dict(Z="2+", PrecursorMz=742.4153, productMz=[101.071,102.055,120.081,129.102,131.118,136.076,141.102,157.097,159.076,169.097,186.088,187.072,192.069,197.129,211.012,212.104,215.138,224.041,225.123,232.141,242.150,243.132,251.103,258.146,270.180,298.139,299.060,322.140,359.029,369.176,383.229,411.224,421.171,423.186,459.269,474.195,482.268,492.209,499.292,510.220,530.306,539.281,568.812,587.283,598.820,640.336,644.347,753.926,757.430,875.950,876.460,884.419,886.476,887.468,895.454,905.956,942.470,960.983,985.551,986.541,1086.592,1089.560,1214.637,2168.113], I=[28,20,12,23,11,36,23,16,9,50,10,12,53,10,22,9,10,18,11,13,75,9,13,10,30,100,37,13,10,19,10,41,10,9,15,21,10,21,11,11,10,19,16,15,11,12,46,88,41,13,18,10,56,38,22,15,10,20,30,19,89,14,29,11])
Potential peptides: {"GVIQTVEINAGGIGR": "high, 99%"}
Precursor mass error: +0.4 ppm; Bonds covered: 10 of 14; Protein: Alkyl hydroperoxide reductase C (ahpC, P80239); Protein positions: 129-143; Neutral mass: 1482.816 Da; Specificity: one end was not made by the enzyme; Order not fixed by the main ion series: G1-V2, G11-I13, G14-R15
Annotation:
imm(Q): 101.07
imm(E): 102.06
a2: 129.10
b2: 157.10
internal AGG: 186.09
y2: 232.14
b3: 270.18
y5: 459.27
b5-17: 482.27
b5: 499.29
y6: 530.31
y12-18^2: 598.82
y7: 644.35
y8: 757.43
y9: 886.48
y10: 985.55
y11: 1086.59
y12: 1214.64

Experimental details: Derived from Bacillus subtilis subsp. subtilis str. 168. Experimental condition: strain: 168. Cleavage enzyme: trypsin. The mass spectrometer used for acquisition was Q Exactive.